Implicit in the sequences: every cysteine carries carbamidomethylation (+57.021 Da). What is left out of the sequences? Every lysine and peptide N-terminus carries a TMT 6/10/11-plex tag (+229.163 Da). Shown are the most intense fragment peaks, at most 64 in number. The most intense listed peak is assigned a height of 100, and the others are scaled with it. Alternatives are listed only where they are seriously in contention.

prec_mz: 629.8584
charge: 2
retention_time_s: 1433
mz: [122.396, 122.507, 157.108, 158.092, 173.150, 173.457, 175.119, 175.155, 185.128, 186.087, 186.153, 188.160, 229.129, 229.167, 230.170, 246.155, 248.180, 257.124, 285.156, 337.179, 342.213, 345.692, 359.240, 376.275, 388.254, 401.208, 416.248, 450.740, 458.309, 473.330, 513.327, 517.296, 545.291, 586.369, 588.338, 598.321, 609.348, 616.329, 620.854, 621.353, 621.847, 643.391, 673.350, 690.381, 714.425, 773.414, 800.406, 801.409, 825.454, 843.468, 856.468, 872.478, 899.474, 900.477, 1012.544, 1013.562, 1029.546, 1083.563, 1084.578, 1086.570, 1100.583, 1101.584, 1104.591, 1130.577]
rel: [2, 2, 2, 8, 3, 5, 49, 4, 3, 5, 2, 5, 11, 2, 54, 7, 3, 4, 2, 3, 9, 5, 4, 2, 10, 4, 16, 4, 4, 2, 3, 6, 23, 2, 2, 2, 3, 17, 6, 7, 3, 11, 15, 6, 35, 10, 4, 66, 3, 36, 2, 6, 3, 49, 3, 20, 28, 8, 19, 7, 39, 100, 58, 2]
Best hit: WEAGQVLAR
Probability: 0.99
PTMs: only the fixed ones
Elemental formula: C54[13C]4H92N15[15N]O15
Calculated monoisotopic mass: 1257.7033 Da
Precursor error: -0.8 ppm
Intensity explained: 60%
Bond coverage: 8 of 8
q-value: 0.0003
Precursor neutral mass: 1257.702 Da
Residues whose order the peaks leave open: none
Peaks accounted for:
157.11: y1-H2O
158.09: y1-NH3
175.12: y1
185.13: internal LA
186.09: internal GQ
229.13: y2-NH3
230.17: intact tag
246.16: y2
257.12: internal AGQ
285.16: internal GQV
342.21: y3-NH3
359.24: y3
388.25: a1
416.25: b1
458.31: y4
517.30: a2
545.29: b2
586.37: y5
588.34: a3
598.32: b3-H2O
616.33: b3
620.85: precursor-H2O^2
621.35: precursor-H2O^2 M+1
643.39: y6
673.35: b4
714.43: y7
773.41: a5
801.41: b5
825.45: y8-H2O
843.47: y8
872.48: a6
900.48: b6
1013.56: b7

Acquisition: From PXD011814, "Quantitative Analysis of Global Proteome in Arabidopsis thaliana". Biological source: Arabidopsis thaliana. The sample: material: seedling. The digestion used trypsin. These are HCD spectra acquired on Q Exactive.